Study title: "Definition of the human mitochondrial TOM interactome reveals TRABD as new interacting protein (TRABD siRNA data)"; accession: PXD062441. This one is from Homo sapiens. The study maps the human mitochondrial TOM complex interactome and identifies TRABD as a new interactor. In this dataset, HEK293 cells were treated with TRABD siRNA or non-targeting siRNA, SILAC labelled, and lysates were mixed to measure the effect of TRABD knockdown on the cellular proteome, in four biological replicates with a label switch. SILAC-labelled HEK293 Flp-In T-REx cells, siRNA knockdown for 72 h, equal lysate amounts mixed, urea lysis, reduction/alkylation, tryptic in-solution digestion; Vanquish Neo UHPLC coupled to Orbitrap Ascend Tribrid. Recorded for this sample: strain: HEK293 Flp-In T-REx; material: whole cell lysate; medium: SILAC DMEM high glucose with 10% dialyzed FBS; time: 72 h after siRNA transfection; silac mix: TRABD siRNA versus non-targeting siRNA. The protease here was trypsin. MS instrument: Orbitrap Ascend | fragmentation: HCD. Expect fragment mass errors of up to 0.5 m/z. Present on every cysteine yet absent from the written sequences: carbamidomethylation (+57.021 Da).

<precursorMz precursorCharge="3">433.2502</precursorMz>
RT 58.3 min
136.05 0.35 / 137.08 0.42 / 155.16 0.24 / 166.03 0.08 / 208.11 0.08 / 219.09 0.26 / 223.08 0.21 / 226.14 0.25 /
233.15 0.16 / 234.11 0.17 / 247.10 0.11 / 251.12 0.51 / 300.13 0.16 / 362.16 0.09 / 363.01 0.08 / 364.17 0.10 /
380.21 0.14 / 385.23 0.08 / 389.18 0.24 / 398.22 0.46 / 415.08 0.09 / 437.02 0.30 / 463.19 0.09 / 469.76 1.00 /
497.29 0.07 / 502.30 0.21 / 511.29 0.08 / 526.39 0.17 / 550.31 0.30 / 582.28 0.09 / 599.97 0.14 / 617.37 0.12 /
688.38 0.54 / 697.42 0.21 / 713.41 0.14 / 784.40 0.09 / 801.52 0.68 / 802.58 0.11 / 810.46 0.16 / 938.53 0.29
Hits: {"VFLHLADIYAK[Label:13C(6)15N(2)]": "99%"}
Chemical formula: C57[13C]6H96N12[15N]2O15
Theoretical neutral mass: 1296.7322 Da
Intensity explained: 61%
Cleavages seen: 10 of 10
Protein match: Protein RRP5 homolog (PDCD11, Q14690)
Species: Homo sapiens
Order taken from the database: none
Interpreted peaks:
469.76	y8 2+
801.52	y7
688.38	y6
137.08	y1-H2O
136.05	imm(Y)
938.53	y8
219.09	a2
226.14	y2
389.18	y3
155.16	y1
502.30	y4
526.39	y9 2+
300.13	y5-H2O 2+
599.97	y10 2+
617.37	y5
802.58	y7 M+1
247.10	b2
784.40	y7-NH3
208.11	y2-H2O
497.29	b4